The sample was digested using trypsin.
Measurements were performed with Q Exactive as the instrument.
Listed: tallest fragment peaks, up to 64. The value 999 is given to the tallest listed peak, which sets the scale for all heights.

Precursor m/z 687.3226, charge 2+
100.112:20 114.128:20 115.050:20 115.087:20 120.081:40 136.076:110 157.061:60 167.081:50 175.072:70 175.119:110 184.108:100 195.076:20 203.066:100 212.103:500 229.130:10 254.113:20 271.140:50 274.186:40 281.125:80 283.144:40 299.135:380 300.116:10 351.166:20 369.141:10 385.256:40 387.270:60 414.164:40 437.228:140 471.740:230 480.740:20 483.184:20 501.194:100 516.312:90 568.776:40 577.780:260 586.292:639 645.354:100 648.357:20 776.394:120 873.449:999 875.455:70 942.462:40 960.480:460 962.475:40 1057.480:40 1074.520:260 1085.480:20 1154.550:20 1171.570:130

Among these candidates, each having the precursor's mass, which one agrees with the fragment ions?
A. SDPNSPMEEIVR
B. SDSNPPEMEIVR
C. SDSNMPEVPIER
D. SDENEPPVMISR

A
Matches among the b and y ions: 17 for A, 11 for B, 4 for C and 4 for D.

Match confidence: secure
Fragment annotation:
175.072 a2
175.119 y1
184.108 internal-PN-CO
203.066 b2
212.103 internal-PN
274.186 y2
281.125 internal-PNS-H2O
299.135 internal-PNS
300.116 b3
387.270 y3
414.164 b4
437.228 y7 2+
471.740 y8-H2O 2+
480.740 y8 2+
483.184 b5-H2O
501.194 b5
516.312 y4
577.780 y10-NH3 2+
586.292 y10 2+
645.354 y5
776.394 y6
873.449 y7
942.462 y8-H2O
960.480 y8
1057.480 y9-NH3
1074.520 y9
1154.550 y10-NH3
1171.570 y10